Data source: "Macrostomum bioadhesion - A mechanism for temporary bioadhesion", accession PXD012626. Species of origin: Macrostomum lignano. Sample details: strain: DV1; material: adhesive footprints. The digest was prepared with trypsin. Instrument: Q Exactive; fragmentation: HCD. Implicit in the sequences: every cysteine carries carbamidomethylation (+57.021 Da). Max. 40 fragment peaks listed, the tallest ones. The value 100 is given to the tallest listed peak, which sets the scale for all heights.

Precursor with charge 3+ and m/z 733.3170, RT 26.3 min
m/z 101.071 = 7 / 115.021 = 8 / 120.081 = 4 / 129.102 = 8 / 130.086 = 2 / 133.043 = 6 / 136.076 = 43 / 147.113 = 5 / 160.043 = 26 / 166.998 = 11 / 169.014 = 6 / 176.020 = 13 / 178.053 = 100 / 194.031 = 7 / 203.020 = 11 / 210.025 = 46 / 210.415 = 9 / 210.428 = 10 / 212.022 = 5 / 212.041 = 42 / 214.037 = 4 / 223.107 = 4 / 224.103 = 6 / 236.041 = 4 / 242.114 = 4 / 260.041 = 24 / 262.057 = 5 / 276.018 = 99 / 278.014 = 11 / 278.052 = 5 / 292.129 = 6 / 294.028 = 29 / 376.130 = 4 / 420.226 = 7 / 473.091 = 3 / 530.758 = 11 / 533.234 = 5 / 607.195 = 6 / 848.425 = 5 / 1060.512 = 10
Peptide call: CSQCAPGSYQPNGGQSVCIK
Estimated confidence: 0.90
Elemental formula: C88H140N28O32S3 | Error: -2.7 ppm | Share of listed intensity explained: 15% | Bond coverage: 5 of 19 | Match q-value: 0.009 | Precursor neutral mass: 2196.929 Da
Explained peaks: 147.11 y(1); 420.23 y(3); 848.43 y(8); 376.13 b(3); 607.20 b(5); 129.10 y(1)-H2O; 130.09 y(1)-NH3; 133.04 a(1); 101.07 immonium Q; 136.08 immonium Y